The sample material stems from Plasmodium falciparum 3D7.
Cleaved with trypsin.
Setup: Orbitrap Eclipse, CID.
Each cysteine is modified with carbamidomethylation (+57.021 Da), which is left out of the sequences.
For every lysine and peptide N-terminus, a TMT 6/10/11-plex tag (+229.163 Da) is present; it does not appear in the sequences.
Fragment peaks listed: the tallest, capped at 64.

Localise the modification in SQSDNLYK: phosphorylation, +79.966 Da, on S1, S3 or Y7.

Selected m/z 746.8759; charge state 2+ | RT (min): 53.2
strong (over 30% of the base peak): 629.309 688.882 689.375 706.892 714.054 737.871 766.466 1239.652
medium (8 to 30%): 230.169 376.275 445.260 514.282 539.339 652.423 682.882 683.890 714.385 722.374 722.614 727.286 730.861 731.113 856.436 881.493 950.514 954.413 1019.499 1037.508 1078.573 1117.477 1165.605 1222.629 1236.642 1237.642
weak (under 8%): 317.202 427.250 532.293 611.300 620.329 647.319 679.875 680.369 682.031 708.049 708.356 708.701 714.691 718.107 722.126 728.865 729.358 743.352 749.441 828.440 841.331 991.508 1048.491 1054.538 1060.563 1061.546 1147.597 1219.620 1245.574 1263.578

The modification resides on S3; written in full, SQS[Phospho]DNLYK. b1 at 317.202, b2 at 445.260 and y6 at 1048.491 can be matched with the modification on S3, but not with it on S1. The ion evidence from b4 at 727.286, y4 at 766.466 and y5 at 881.493 matches a modified S3 and not a modification on Y7.

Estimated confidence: almost certain, 99%
Fragment matches:
mz,ion
376.275,y1
539.339,y2
652.423,y3
766.466,y4
881.493,y5
1048.491,y6
317.202,b1
445.260,b2
727.286,b4
841.331,b5
954.413,b6
1117.477,b7
749.441,y4-NH3
950.514,y6-H3PO4
1078.573,y7-H3PO4
427.250,b2-H2O
514.282,b3-H3PO4
629.309,b4-H3PO4
743.352,b5-H3PO4
856.436,b6-H3PO4
1019.499,b7-H3PO4
737.871,precursor-H2O(2+)
230.169,whole tag